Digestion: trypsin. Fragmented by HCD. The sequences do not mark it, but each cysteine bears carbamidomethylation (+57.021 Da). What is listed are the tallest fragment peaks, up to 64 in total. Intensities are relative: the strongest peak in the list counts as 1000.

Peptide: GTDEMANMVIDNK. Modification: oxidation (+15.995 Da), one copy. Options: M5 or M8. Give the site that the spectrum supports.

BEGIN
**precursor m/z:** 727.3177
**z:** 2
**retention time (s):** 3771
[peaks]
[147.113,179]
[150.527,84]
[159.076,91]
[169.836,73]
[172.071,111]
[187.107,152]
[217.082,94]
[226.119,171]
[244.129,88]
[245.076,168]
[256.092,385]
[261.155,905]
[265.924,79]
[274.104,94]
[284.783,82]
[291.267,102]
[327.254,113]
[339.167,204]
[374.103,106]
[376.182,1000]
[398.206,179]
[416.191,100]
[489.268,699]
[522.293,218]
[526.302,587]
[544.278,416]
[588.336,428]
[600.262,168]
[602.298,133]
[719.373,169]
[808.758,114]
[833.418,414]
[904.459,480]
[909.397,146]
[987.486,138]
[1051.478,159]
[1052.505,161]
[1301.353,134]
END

The position is M5, as in GTDEM[+15.9949]ANMVIDNK. A modification at M5 accounts for y6+ at 719.373, y7+ at 833.418 and y8+ at 904.459, whereas one at M8 does not.

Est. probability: 99%
Interpreted peaks:
y1+ 147.11
y2+ 261.16
y3+ 376.18
y4+ 489.27
y5+ 588.34
y6+ 719.37
y7+ 833.42
y8+ 904.46
y9+ 1051.48
b2+ 159.08
b3+ 274.10
y2-NH3+ 244.13
y9-CH4SO+ 987.49
b3-H2O+ 256.09
int(TD) 217.08
int(DE) 245.08